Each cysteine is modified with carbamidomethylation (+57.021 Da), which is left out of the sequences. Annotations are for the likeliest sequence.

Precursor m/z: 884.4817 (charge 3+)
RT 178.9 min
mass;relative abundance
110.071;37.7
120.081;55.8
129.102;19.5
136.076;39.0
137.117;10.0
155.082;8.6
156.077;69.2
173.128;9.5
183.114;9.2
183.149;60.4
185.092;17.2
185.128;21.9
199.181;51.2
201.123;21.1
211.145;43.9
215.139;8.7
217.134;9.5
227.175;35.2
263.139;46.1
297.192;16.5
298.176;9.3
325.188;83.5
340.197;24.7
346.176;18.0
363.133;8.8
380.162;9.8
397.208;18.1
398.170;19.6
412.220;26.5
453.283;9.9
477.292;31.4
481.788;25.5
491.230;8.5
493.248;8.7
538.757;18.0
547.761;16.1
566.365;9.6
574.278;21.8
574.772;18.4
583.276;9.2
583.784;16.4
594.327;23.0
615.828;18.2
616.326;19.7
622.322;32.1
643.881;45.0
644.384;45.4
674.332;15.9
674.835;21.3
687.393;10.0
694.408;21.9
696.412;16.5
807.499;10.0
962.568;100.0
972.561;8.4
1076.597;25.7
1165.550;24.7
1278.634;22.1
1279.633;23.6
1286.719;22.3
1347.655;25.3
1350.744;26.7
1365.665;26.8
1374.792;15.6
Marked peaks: immonium H = 110.071; int PG = 155.082; y1 = 156.077; int LS-CO = 173.128; int LS-H2O = 183.114; int PL-CO = 183.149; int SP = 185.092; int AL = 185.128; a2 = 199.181; int LS = 201.123; int PL = 211.145; b2 = 227.175; int LSP = 298.176; int PLN = 325.188; y3 = 340.197; int PGEL = 397.208; int SPLN = 412.220; y4 = 453.283; y9++ = 481.788; b11-H2O++ = 538.757; b11++ = 547.761; y5 = 566.365; b12-H2O++ = 574.278; b12-NH3++ = 574.772; b12++ = 583.276; y12++ = 643.881; y12++ isotope = 644.384; b14-H2O++ = 674.332; b14-NH3++ = 674.835; y13++ = 687.393; y9 = 962.568; y10 = 1076.597; b12 = 1165.550; b13 = 1278.634; b13 isotope = 1279.633; b14-H2O = 1347.655; b14 = 1365.665
Suggested sequence: LLGTQHGEGNSALSPLNPGELLIALH
Confidence: 90%
Also possible: n/a
PTMs: none
Formula: C117H191N33O37
Theoretical neutral mass: 2650.4079 Da
Mass error: +5.8 ppm
Explained intensity: 66%
Bonds covered: 11 of 25
Species: Homo sapiens
Neutral mass: 2650.423 Da
Residues the ladder does not order: G3-S11, P15-L16, P18-L21, A24-L25

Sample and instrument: Organism of origin: Homo sapiens. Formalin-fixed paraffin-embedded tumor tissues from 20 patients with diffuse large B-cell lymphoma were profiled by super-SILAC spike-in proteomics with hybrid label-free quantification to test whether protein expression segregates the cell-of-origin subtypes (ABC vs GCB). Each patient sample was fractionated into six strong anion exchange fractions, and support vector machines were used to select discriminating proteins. Which fragmentation method? HCD.